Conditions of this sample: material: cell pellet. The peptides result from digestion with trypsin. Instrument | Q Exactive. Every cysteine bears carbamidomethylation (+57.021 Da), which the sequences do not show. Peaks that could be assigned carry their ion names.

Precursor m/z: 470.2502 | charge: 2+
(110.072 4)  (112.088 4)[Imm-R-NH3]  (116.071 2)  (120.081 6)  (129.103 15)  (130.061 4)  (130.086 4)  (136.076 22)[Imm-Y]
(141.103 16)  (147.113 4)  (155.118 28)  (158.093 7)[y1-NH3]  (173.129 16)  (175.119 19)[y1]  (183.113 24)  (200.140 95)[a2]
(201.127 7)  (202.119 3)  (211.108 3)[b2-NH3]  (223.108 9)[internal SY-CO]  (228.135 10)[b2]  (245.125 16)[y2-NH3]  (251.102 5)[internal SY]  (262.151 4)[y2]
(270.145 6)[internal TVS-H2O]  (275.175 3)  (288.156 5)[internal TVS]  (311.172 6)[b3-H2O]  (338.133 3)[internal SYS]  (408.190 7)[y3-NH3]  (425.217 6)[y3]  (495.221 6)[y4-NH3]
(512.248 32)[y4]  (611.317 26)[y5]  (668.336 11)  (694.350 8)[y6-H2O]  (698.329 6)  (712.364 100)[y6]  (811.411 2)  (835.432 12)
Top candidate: NITVSYSR, almost certain, 99%
Chemical formula: C40H66N12O14
Theoretical neutral mass: 938.4821 Da
Bond coverage: 6 of 7
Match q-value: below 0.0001
Residues whose order the peaks leave open: N1-I2